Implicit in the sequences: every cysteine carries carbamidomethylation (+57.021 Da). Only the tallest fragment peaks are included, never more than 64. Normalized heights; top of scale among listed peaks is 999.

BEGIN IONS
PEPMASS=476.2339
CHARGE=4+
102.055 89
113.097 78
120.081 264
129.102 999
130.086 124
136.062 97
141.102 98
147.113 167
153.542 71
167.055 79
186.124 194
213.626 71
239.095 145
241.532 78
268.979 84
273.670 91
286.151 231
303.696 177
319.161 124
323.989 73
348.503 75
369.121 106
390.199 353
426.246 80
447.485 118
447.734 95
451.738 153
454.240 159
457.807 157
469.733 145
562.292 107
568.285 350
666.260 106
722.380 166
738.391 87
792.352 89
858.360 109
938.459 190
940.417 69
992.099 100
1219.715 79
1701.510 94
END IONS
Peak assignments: 129.102 [y1-H2O], 390.199 [y4], 568.285 [b5-H3PO4], 120.081 [imm F], 286.151 [b2], 186.124 [internal GK], 938.459 [y9], 147.113 [y1], 722.380 [y7], 454.240 [b4-H3PO4], 451.738 [parent-H3PO4^4], 469.733 [y9^2], 130.086 [y1-NH3], 319.161 [y3], 562.292 [y11^2], 666.260 [b5], 102.055 [imm E], 738.391 [b7-H3PO4]
ID: RES(+79.97)VNLGKSEGFKAGDK
Confidence: 0.99
Mods: phosphorylation on S3; Cleavages seen: 8 of 16; Species: Homo sapiens; Observed mass: 1900.906 Da

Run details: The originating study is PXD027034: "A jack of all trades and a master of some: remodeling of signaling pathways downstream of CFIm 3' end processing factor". Source species: Homo sapiens. Sample conditions: material: cultured cells (cell line). For these measurements the instrument was Q Exactive HF.